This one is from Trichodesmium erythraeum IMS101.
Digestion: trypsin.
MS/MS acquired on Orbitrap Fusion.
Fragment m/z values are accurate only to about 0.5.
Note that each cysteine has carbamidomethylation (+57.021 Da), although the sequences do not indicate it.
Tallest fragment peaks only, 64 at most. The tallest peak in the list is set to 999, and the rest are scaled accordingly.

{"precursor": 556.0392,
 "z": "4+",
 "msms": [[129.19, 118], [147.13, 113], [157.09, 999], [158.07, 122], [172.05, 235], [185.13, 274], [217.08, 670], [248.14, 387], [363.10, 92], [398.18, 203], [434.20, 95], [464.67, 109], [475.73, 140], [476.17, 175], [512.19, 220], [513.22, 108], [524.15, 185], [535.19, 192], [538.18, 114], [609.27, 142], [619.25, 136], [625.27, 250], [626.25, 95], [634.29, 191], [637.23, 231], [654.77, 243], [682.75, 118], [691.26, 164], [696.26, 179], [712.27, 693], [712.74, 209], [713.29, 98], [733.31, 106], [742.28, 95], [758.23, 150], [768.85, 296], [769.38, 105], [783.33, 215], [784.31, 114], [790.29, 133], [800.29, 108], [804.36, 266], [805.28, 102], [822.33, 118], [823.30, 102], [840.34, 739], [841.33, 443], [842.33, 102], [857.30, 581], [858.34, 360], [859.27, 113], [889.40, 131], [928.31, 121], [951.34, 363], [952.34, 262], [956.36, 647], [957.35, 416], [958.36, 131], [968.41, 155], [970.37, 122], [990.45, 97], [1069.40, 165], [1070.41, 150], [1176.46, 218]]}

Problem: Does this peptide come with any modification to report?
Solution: None to report.

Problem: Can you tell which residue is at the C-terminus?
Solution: Lysine, i.e. K.

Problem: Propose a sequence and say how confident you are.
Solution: AIVDGDHIYGVIQGSAINHGGK
Conf.: 99%
Other contenders: none close

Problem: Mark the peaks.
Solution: 147.13 y1+, 157.09 a2+, 185.13 b2+, 398.18 y4+, 512.19 y5+, 619.25 y13++, 625.27 y6+, 626.25 y6+ 13C, 691.26 b13++, 696.26 y7+, 783.33 y8+, 784.31 y8+ 13C, 822.33 y9-H2O+, 840.34 y9+, 841.33 y9+ 13C, 968.41 y10+

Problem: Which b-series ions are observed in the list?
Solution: b2 and b13.

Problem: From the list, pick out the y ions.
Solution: y1, y4, y5, y6, y7, y8, y9, y10 and y13.

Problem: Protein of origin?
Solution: Beta-ketoacyl synthase (Tery_3819, Q10Y11), residues 256 to 277.

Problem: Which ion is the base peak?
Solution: The peak at m/z 157.09 is the ion a2+, which here means the first 2 residues (AI), charge 1+, minus CO.